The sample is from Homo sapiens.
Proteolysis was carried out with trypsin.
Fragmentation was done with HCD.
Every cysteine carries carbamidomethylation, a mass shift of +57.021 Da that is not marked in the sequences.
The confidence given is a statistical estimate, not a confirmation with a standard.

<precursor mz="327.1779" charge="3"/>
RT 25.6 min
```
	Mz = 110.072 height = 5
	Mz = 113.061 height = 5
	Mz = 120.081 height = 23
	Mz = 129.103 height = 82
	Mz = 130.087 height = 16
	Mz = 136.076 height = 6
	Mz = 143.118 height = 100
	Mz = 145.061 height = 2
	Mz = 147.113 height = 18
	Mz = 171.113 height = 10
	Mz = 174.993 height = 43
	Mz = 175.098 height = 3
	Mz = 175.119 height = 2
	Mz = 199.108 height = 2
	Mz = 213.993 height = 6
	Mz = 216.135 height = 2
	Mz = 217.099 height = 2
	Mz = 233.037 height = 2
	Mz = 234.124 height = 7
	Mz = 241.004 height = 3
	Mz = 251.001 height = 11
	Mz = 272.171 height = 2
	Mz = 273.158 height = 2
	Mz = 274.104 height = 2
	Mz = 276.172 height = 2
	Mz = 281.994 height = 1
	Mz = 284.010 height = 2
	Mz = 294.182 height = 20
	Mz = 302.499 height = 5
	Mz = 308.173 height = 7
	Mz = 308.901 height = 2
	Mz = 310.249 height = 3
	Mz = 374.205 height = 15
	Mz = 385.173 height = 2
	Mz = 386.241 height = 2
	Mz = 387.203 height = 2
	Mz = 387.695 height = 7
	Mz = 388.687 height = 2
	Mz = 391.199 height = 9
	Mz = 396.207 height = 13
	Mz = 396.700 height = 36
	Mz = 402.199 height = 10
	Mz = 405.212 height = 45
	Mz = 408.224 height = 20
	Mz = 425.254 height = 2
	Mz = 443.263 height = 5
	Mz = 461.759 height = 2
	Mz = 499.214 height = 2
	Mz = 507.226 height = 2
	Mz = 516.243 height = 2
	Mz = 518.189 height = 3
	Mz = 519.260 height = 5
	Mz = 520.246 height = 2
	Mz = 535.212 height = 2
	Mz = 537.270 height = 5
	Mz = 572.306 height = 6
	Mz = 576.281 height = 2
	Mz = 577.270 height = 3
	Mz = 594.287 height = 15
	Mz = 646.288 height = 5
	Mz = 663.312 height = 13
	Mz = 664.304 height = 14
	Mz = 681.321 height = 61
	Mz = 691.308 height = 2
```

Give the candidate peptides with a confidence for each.
GLKSGENFK
Estimated confidence: confident, 99%
Alternative assignments: none

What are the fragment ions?
y1 147.113; y2 294.182; y3 408.224; y4 537.270; y5 594.287; y6 681.321; y7^2+ 405.212; y8^2+ 461.759; y8^3+ 308.173; b2 171.113; b4 386.241; b5 443.263; b6 572.306; y1-18 129.103; y1-17 130.087; y2-18 276.172; y3-17 391.199; y4-18 519.260; y4-17 520.246; y5-18 576.281; y6-18 663.312; y7-18^2+ 396.207; y7-17^2+ 396.700; b5-18 425.254; a2 143.118; internal SG 145.061; internal KS 216.135; internal KSG 273.158; internal SGE 274.104; internal KSGE 402.199; imm F 120.081